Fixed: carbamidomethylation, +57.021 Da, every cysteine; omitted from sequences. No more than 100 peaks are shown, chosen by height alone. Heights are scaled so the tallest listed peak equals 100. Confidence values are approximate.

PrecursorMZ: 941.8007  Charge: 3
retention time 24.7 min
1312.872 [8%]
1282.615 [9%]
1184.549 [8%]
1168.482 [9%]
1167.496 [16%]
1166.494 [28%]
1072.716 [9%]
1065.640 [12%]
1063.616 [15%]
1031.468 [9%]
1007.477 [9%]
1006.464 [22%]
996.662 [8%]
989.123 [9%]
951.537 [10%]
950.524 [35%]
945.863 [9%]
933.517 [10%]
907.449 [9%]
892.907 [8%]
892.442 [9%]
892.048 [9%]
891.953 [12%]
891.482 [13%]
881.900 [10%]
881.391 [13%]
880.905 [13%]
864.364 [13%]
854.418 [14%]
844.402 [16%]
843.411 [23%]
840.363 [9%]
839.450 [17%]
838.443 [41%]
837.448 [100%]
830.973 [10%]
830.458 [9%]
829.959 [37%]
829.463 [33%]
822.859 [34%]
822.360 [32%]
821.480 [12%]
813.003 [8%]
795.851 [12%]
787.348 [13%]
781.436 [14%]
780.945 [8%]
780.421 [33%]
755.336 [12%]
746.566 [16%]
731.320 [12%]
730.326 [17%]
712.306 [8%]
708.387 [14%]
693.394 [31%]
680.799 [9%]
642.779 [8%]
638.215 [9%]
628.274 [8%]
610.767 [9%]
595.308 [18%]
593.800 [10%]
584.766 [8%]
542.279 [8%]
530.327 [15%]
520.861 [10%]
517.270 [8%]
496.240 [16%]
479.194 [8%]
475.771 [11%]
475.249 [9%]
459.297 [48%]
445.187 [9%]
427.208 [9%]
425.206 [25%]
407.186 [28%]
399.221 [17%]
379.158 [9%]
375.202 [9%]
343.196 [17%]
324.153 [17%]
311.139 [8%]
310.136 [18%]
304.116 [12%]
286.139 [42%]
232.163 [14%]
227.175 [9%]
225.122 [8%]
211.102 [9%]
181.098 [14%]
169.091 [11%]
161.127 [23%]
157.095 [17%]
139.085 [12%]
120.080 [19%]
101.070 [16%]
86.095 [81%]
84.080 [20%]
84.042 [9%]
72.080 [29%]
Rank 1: no reliable match
Observed mass: 2822.380 Da

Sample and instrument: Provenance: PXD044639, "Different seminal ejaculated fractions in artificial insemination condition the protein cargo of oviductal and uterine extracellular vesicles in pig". Sample species: Sus scrofa domesticus. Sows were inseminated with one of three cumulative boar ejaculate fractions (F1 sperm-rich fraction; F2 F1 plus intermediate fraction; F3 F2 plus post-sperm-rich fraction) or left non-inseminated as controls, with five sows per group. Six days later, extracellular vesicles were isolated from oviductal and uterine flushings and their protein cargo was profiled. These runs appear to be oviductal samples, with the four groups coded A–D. Conditions of this sample: strain: Large White x Landrace crossbred sows; time: day 6 after onset of estrus or insemination; method: Agilent 6550 Q-TOF, reversed-phase C18, positive ESI, auto MS/MS. Digested with trypsin. Fragmentation = CID.